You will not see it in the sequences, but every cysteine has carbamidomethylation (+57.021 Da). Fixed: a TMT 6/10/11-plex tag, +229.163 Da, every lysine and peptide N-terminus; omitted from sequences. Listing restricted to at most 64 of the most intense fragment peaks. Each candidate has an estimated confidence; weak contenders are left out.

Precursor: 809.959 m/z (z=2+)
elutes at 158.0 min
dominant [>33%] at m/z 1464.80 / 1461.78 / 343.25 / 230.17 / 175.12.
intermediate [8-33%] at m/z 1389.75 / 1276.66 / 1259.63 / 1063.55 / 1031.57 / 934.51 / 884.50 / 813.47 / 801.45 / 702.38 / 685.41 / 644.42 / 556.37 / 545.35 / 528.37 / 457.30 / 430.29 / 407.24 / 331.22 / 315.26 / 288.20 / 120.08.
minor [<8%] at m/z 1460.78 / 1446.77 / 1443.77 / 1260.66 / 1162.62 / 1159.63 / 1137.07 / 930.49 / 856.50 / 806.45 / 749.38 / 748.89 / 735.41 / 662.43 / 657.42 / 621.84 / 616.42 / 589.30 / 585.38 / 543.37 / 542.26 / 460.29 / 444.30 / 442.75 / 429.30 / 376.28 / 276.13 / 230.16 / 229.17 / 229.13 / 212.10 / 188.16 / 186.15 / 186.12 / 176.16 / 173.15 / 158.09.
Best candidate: INVEQAFQTIAR
Est. probability: 0.99
Modified residues: only the fixed ones
Calculated monoisotopic mass: 1617.9041 Da
Share of listed intensity explained: 60%
Cleavages seen: 9 of 11
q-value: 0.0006
Protein match: Ras-related protein Rab-7a (RAB7A, P51149)
Precursor neutral mass: 1617.903 Da
Residues the ladder does not order: T9-A11
Peak annotations: 175.12 = y1; 460.29 = y4; 735.41 = y6; 806.45 = y7; 934.51 = y8; 1063.55 = y9; 1162.62 = y10; 1276.66 = y11; 343.25 = b1; 457.30 = b2; 556.37 = b3; 685.41 = b4; 813.47 = b5; 884.50 = b6; 1031.57 = b7; 1159.63 = b8; 158.09 = y1-NH3; 229.13 = y2-NH3; 1259.63 = y11-NH3; 315.26 = a1; 429.30 = a2; 528.37 = a3; 657.42 = a4; 801.45 = prec-NH3++; 276.13 = int(FQ); 120.08 = immonium F; 230.17 = cleaved tag

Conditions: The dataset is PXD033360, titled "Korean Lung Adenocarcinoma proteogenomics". Species sampled: Homo sapiens. Sample conditions: material: lung tissue; clinical group: never-smoker lung adenocarcinoma without EGFR or ALK alteration; extract: tryptic peptides, high-pH reversed-phase fraction, global proteome; fraction: 10. Proteins were cut into peptides with trypsin. Spectra from Q Exactive, fragmentation method HCD.